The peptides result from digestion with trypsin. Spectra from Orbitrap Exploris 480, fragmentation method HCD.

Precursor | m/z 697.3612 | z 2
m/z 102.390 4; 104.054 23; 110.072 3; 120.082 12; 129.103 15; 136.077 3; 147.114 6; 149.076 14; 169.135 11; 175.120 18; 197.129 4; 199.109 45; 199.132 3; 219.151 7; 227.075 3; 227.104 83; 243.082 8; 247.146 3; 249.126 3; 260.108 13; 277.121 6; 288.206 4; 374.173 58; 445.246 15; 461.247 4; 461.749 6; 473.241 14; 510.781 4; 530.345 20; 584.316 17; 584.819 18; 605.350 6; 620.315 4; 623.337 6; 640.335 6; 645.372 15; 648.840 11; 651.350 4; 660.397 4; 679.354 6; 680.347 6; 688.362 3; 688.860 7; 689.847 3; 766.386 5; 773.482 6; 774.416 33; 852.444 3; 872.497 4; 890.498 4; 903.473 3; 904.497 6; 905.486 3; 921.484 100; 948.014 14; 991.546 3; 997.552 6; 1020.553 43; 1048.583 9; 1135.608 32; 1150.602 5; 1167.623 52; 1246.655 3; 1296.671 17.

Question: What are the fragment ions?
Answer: 120.082 -> imm(F), 175.120 -> y1, 199.109 -> a2, 219.151 -> internal FV-CO, 227.104 -> b2, 247.146 -> internal FV, 249.126 -> internal EF-CO, 277.121 -> internal EF, 288.206 -> y2, 374.173 -> b3, 445.246 -> a4, 461.247 -> y7 2+, 473.241 -> b4, 510.781 -> y8 2+, 530.345 -> y4, 584.316 -> y9 2+, 584.819 -> y9 2+ isotope, 620.315 -> b5, 645.372 -> y5, 648.840 -> y10 2+, 688.362 -> precursor-H2O 2+, 774.416 -> y6, 903.473 -> y7-H2O, 921.484 -> y7, 1020.553 -> y8, 1150.602 -> y9-NH3, 1167.623 -> y9, 1296.671 -> y10

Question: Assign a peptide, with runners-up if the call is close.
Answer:
1) PEFVFEDNKIR - 0.99

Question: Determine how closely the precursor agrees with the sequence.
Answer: Expected m/z 697.3592; deviation +2.9 ppm.

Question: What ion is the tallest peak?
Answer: Assignment for m/z 921.484: y7, i.e. the last 7 residues (FEDNKIR), charge 1+.